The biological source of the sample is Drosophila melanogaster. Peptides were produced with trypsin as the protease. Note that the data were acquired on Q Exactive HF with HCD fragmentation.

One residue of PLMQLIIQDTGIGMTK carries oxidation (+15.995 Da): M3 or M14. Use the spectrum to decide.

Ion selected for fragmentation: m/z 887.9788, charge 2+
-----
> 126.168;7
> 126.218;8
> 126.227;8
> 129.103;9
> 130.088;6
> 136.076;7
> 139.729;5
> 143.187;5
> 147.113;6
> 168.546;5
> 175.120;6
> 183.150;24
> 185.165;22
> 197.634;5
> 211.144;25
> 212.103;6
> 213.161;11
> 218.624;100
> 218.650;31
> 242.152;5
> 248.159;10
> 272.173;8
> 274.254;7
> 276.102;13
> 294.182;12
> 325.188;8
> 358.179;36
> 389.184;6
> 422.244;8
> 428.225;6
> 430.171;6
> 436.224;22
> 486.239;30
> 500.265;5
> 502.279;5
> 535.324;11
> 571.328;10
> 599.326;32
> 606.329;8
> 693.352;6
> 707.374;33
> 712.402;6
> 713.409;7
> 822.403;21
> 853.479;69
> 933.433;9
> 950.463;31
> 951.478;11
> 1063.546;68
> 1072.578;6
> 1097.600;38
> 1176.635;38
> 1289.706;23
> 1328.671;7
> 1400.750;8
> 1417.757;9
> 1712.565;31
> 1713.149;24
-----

A fit to b3+ at 358.179, y10+ at 1063.546 and y11+ at 1176.635 is obtained with M3 and not with M14. Localized to M3: PLM[Oxidation]QLIIQDTGIGMTK.

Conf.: 0.99
Fragment annotation: 1063.546 -> y10+, 1176.635 -> y11+, 358.179 -> b3+, 707.374 -> y7+, 599.326 -> b5+, 950.463 -> y9+, 486.239 -> b4+, 211.144 -> b2+, 183.150 -> a2+, 1289.706 -> y12+, 436.224 -> y4+, 822.403 -> y8+, 276.102 -> internal M[Oxidation]Q, 294.182 -> b3-CH4SO+, 535.324 -> b5-CH4SO+, 571.328 -> a5+, 248.159 -> y2+, 1417.757 -> y13+, 129.103 -> y1-H2O+, 933.433 -> y9-NH3+, 1400.750 -> y13-NH3+, 606.329 -> y6+, 147.113 -> y1+, 712.402 -> b6+, 389.184 -> internal LM[Oxidation]Q, 130.088 -> y1-NH3+, 242.152 -> internal QL